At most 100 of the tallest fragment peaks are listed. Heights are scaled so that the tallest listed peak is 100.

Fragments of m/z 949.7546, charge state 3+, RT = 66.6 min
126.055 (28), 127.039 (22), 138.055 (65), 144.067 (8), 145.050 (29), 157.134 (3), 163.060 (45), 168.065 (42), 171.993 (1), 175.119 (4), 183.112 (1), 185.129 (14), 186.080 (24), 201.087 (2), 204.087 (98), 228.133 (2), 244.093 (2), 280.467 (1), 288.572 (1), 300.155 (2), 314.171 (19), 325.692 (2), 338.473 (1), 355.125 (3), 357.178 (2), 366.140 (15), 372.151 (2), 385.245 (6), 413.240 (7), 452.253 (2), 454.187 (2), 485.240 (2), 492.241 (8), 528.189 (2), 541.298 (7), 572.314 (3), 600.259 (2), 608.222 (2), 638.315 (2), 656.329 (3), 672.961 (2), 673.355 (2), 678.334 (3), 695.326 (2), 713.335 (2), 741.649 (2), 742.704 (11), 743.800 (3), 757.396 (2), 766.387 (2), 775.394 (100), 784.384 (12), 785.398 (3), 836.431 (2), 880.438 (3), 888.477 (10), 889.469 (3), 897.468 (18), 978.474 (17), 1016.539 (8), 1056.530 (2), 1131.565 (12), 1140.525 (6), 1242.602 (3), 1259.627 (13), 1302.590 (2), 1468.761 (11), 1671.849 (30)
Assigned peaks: nothing assigned
First choice: unidentified

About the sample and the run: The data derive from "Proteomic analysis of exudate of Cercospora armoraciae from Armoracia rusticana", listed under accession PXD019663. Species sampled: Cercospora armoraciae. This study characterises the proteins in droplet exudate produced by the horseradish leaf spot pathogen Cercospora armoraciae grown on potato dextrose agar, to explore the exudate's possible role in virulence. A single pooled exudate sample was analysed by shotgun proteomics, with no comparison groups. Recorded for this sample: material: hyphal exudate droplets; medium: potato dextrose agar; time: 20 days growth. Proteins were cut into peptides with trypsin. Mass spectrometer: Orbitrap Fusion Lumos.